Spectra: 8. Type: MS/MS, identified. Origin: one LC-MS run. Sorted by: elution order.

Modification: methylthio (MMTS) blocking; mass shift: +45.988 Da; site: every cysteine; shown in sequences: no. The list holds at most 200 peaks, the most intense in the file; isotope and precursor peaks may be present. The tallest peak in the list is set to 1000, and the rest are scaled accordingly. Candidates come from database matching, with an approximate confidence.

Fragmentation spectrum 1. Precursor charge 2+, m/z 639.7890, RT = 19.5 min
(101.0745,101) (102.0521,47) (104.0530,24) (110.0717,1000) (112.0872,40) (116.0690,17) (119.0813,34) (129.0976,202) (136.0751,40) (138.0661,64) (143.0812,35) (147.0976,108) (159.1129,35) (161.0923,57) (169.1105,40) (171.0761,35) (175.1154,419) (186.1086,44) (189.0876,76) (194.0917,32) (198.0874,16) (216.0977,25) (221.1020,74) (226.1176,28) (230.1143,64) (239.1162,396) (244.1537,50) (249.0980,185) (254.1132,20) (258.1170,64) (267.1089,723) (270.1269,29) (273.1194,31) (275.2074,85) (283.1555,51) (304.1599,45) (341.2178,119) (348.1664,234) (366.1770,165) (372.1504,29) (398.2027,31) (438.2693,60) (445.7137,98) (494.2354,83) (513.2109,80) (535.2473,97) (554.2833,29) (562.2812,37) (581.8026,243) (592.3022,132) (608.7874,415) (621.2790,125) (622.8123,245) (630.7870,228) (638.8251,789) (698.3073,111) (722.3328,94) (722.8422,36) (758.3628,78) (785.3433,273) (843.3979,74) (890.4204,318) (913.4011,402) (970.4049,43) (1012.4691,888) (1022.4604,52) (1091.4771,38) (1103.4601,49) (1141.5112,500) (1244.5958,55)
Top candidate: HEVQSYSSADR (prob. 0.99)
Peak labels:
ion	m/z
y5+	535.2473
y6+	698.3073
y7+	785.3433
y8+	913.4011
y9+	1012.4691
y10+	1141.5112
b2+	267.1089
b3+	366.1770
b4+	494.2354
y2-NH3+	273.1194
b2-H2O+	249.0980
b3-H2O+	348.1664
a2+	239.1162
prec-H2O++	630.7870
internal QS-H2O	198.0874
internal QS	216.0977
H immonium	110.0717
R-NH3 immonium	112.0872
Y immonium	136.0751

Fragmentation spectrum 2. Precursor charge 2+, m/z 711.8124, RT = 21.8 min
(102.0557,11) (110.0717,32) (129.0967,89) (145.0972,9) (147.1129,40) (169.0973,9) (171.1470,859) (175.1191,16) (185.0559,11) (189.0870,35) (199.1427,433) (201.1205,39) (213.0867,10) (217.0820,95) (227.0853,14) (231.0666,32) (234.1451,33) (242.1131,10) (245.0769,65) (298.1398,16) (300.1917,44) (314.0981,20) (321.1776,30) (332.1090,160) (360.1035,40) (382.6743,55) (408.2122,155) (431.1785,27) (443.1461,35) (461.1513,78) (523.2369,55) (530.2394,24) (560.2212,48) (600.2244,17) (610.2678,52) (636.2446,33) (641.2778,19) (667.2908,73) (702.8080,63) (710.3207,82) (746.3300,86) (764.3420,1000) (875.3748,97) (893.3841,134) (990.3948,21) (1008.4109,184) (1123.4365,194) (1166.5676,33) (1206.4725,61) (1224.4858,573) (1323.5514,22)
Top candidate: VVTDDEPGSDSSSK (prob. 0.99)
Peak labels:
ion	m/z
y1+	147.1129
y2+	234.1451
y3+	321.1776
y4+	408.2122
y5+	523.2369
y6+	610.2678
y7+	667.2908
y8+	764.3420
y8++	382.6743
y9+	893.3841
y10+	1008.4109
y11+	1123.4365
y12+	1224.4858
y13+	1323.5514
b2+	199.1427
b3+	300.1917
y8-H2O+	746.3300
y9-H2O+	875.3748
y10-H2O+	990.3948
y12-H2O+	1206.4725
b6-H2O+	641.2778
a2+	171.1470
prec-H2O++	702.8080
internal TD-CO	189.0870
internal TD	217.0820
internal PGS	242.1131
internal DE	245.0769
internal TDD-H2O	314.0981
internal TDD	332.1090
internal DDE	360.1035
internal VTDD	431.1785
internal TDDE	461.1513
E immonium	102.0557

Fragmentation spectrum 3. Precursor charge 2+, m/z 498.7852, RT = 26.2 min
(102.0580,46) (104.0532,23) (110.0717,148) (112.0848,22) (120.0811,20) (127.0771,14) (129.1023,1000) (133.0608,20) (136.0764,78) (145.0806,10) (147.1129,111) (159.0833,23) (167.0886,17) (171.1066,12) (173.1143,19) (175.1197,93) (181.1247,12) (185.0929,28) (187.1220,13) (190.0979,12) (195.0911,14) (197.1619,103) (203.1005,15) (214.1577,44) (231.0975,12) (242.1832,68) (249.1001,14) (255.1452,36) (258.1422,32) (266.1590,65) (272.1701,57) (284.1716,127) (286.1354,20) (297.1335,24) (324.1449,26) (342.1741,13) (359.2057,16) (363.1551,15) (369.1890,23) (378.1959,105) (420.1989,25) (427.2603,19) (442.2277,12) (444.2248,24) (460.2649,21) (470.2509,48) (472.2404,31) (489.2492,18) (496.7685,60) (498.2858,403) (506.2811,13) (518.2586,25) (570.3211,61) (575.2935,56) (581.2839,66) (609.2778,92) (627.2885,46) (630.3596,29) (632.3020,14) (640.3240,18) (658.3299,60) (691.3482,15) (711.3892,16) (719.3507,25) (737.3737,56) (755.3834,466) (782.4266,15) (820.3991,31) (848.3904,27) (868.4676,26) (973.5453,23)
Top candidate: KIPSTWHK (prob. 0.99)
Peak labels:
ion	m/z
y1+	147.1129
y2+	284.1716
y3+	470.2509
y5+	658.3299
y6+	755.3834
y6++	378.1959
y7+	868.4676
b2+	242.1832
y1-H2O+	129.1023
y2-H2O+	266.1590
y5-H2O+	640.3240
y6-H2O+	737.3737
y6-H2O++	369.1890
internal PSTWH	609.2778
H immonium	110.0717

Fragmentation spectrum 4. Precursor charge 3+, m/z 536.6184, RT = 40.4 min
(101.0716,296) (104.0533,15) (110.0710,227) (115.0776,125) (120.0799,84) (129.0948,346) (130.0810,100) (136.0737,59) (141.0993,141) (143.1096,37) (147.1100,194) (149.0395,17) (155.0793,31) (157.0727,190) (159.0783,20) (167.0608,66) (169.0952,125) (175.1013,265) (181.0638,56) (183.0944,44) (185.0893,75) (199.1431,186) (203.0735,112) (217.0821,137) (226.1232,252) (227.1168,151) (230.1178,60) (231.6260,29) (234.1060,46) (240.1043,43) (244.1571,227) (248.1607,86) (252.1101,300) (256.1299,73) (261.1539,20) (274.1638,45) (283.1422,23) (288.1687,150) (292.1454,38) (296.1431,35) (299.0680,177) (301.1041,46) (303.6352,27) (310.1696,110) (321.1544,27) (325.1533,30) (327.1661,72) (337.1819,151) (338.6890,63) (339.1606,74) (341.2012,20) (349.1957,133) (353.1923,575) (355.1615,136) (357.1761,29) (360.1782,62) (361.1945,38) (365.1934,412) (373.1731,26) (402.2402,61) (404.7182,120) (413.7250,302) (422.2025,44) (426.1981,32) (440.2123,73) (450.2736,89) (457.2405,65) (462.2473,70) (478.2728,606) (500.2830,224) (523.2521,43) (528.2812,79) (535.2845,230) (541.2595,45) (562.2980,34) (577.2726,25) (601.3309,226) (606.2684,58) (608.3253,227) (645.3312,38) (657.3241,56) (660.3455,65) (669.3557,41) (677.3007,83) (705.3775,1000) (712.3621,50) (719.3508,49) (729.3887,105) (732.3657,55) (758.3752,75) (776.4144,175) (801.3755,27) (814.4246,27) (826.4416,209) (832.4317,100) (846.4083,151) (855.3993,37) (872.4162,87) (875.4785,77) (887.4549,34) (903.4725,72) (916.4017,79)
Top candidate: GGHILPEQAPASTTTK (prob. 0.99)
Peak labels:
ion	m/z
y2+	248.1607
y6+	608.3253
y7+	705.3775
y7++	353.1923
y8+	776.4144
b3+	252.1101
b4+	365.1934
b5+	478.2728
b6++	288.1687
b8+	832.4317
b9+	903.4725
y9-NH3+	887.4549
b8-H2O+	814.4246
a9+	875.4785
internal PAS	256.1299
internal APAS	327.1661
internal PEQ	355.1615
internal PAST	357.1761
internal PEQA	426.1981
internal PEQAP	523.2521
Q immonium	101.0716
H immonium	110.0710

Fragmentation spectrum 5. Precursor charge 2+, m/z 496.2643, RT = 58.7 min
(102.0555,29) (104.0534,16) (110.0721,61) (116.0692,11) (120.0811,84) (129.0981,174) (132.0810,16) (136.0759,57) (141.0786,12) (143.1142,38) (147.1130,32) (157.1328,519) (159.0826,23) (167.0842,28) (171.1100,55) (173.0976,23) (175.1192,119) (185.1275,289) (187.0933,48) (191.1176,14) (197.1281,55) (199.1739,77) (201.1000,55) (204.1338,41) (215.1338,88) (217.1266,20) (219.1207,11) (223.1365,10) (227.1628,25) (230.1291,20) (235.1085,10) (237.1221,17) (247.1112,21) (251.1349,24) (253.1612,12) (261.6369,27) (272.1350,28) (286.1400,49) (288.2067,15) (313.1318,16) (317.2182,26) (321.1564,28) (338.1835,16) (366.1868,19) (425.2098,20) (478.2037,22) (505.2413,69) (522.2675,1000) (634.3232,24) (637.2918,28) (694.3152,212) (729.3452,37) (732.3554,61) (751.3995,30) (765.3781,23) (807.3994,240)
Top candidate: ALLGDPSYR (prob. 0.99)
Peak labels:
ion	m/z
y1+	175.1192
y2+	338.1835
y3+	425.2098
y4+	522.2675
y4++	261.6369
y5+	637.2918
y6+	694.3152
y7+	807.3994
b2+	185.1275
y2-NH3+	321.1564
y4-NH3+	505.2413
a2+	157.1328
internal LGD	286.1400
Y immonium	136.0759

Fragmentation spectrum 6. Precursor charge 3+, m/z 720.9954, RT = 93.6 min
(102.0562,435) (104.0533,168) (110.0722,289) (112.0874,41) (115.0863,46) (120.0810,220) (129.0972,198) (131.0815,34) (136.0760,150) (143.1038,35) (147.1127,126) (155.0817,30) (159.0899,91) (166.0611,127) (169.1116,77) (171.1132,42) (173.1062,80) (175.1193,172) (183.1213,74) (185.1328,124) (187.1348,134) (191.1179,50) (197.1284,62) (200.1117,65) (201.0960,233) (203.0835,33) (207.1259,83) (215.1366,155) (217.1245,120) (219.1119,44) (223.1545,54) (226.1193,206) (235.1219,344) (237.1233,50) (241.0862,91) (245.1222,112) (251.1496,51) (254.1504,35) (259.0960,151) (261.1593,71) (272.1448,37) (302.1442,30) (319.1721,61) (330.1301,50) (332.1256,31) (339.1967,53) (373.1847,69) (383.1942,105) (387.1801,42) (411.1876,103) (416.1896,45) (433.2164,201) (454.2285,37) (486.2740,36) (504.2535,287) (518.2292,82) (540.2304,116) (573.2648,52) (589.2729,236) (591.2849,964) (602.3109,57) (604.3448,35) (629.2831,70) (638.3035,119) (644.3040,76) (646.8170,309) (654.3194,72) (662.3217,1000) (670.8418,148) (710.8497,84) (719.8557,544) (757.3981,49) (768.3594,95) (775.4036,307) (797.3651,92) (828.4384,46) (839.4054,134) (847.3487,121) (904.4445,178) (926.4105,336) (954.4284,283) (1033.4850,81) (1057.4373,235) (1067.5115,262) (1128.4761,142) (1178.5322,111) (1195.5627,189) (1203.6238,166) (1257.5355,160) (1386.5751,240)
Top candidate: [-17.0265]-QADLEKEEMAEELASANSGR (prob. 0.99)
Peak labels:
ion	m/z
y1+	175.1193
y3+	319.1721
y4+	433.2164
y5+	504.2535
y6+	591.2849
y7+	662.3217
y8+	775.4036
y9+	904.4445
y10+	1033.4850
b4+	411.1876
b5+	540.2304
b7+	797.3651
b8+	926.4105
b10+	1128.4761
b11+	1257.5355
b12+	1386.5751
y3-NH3+	302.1442
y4-NH3+	416.1896
y7-H2O+	644.3040
y8-H2O+	757.3981
a2+	155.0817
a4+	383.1942
internal MA	203.0835
internal AEE	330.1301
internal EMA	332.1256
internal KEEM	518.2292
E immonium	102.0562
M immonium	104.0533
R-NH3 immonium	112.0874

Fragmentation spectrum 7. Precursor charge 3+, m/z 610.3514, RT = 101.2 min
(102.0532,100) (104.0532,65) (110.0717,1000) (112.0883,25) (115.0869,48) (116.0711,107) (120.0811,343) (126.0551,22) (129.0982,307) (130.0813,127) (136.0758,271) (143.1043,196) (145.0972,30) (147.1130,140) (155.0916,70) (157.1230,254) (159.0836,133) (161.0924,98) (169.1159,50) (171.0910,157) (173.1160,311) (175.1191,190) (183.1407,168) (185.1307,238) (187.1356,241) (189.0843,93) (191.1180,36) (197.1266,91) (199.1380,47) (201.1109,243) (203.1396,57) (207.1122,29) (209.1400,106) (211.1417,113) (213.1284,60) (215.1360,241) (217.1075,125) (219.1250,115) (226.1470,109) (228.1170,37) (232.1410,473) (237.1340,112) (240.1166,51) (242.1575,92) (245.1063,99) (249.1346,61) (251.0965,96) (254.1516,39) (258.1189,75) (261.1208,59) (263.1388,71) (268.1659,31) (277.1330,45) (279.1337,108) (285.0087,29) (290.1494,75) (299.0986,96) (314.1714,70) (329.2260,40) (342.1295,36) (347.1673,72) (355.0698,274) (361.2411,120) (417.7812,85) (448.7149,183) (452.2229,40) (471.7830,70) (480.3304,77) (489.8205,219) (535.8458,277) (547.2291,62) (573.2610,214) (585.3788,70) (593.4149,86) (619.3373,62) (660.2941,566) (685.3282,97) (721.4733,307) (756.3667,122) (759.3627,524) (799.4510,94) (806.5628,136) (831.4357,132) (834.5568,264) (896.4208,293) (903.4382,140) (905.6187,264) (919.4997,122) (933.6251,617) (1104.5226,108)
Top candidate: RPLILQLVHVSPEDGR (prob. 0.99)
Peak labels:
ion	m/z
y1+	175.1191
y2+	232.1410
y3+	347.1673
y5+	573.2610
y6+	660.2941
y7+	759.3627
y8+	896.4208
y8++	448.7149
b4+	480.3304
b5+	593.4149
b6+	721.4733
b6++	361.2411
b7+	834.5568
b7++	417.7812
b8+	933.6251
b9++	535.8458
b10++	585.3788
b14++	799.4510
b2-NH3+	237.1340
a7+	806.5628
internal PED	342.1295
H immonium	110.0717
R-NH3 immonium	112.0883
Probably co-isolated: IAEFAFEYAR, charge 2, m/z 608.80; its peaks: b3+ 314.1714, y5+ 685.3282, y6+ 756.3667, y7+ 903.4382

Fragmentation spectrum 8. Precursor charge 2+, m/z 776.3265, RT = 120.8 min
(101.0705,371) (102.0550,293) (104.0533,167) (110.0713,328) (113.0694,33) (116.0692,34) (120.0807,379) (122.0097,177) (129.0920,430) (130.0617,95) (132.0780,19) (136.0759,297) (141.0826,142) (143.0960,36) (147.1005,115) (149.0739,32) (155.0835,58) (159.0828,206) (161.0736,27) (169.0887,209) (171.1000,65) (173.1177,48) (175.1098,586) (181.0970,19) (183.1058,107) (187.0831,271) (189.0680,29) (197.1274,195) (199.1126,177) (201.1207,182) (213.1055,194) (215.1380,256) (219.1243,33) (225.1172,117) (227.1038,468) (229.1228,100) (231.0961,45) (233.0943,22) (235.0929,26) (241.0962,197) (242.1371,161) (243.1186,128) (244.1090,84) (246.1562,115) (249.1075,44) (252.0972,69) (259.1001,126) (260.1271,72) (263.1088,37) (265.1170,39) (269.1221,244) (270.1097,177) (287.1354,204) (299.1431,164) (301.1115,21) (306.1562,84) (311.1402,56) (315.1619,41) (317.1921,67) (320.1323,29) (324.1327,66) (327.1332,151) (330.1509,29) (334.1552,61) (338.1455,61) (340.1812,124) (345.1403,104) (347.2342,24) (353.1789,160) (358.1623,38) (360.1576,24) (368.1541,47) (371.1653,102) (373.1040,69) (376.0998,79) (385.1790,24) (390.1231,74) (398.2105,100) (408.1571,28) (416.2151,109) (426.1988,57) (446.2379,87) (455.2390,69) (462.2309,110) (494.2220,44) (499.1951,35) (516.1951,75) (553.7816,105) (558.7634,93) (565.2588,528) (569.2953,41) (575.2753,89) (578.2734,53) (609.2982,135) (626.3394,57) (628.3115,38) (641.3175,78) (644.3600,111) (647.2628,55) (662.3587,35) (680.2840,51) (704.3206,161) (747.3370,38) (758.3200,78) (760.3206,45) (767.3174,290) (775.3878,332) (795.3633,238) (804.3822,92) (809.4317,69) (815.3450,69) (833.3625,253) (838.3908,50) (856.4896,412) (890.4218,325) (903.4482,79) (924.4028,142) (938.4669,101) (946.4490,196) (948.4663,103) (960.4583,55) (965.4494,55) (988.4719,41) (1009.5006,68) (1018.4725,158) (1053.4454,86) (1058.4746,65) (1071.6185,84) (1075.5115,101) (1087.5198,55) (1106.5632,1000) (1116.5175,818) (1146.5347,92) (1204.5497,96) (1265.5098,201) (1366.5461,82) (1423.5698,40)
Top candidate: QGTCPELPDAGLCR (prob. 0.90)
Peak labels:
ion	m/z
y4+	494.2220
y5+	565.2588
y6+	680.2840
y8+	890.4218
y10+	1116.5175
y10++	558.7634
y11+	1265.5098
y12+	1366.5461
y13+	1423.5698
b3+	287.1354
y7-NH3+	760.3206
b3-H2O+	269.1221
b3-NH3+	270.1097
a1+	101.0705
prec-H2O++	767.3174
internal CPE	376.0998
E immonium	102.0550
Probably co-isolated: GETGVPAEFSIWTR, charge 2, m/z 775.38; its peaks: b4+ 345.1403, y5+ 662.3587, y6+ 809.4317, y7+ 938.4669, y9+ 1106.5632

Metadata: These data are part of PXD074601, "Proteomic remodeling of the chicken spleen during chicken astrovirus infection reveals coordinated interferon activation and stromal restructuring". The sample material stems from Gallus gallus. Experimental condition: strain: specific-pathogen-free White Leghorn; material: spleen; time: 4 days post-infection. Enzymatic digestion was performed using trypsin. The data come from Q Exactive.